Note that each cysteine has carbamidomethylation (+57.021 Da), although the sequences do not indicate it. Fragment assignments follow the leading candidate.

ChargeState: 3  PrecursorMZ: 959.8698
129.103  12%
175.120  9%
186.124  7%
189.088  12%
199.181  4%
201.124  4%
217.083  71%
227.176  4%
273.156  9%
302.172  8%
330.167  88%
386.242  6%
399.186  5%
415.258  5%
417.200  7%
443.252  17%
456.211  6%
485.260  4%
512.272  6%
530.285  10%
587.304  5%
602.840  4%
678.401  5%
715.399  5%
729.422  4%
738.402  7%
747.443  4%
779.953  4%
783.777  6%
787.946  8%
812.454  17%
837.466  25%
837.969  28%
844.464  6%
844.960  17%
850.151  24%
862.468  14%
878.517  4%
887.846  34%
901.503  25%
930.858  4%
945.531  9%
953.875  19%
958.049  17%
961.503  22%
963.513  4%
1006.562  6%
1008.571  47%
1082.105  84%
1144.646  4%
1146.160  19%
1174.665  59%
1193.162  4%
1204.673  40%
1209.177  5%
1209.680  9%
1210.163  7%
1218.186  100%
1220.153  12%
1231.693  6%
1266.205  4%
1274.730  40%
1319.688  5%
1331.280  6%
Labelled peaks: 175.120 = y1, 678.401 = y6, 878.517 = y8, 1006.562 = y10, 1204.673 = y12, 602.840 = y12^2, 1319.688 = y13, 738.402 = y14^2, 787.946 = y15^2, 844.960 = y16^2, 901.503 = y17^2, 958.049 = y18^2, 1008.571 = y19^2, 1082.105 = y20^2, 1146.160 = y21^2, 1174.665 = y22^2, 1218.186 = y23^2, 1274.730 = y24^2, 850.151 = y24^3, 1331.280 = y25^2, 887.846 = y25^3, 930.858 = y26^3, 217.083 = b2, 330.167 = b3, 443.252 = b4, 530.285 = b5, 587.304 = b6, 715.399 = b7, 862.468 = b8, 963.513 = b9, 779.953 = b14^2, 837.466 = b15^2, 1266.205 = b24^2, 1209.177 = y23-H2O^2, 1209.680 = y23-NH3^2, 512.272 = b5-H2O, 844.464 = b8-H2O, 189.088 = a2, 302.172 = a3, 415.258 = a4, 953.875 = p-H2O^3, 186.124 = internal GK, 199.181 = internal IL-CO, 201.124 = internal LS, 227.176 = internal IL, 273.156 = internal SGK, 386.242 = internal LSGK, 837.969 = b15^2+i
Assignment: SEILSGKFTILNVRDPTGASIALFTAR
ID confidence: 99%
Mods: none
Matched intensity: 88%
Neutral mass: 2876.588 Da
Stretches of unproven order: P16-T17, G18-A19, S20-I21, A22-F24, T25-A26

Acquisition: Material from Homo sapiens was analysed. Proteins were digested with trypsin. Dissociation method: HCD.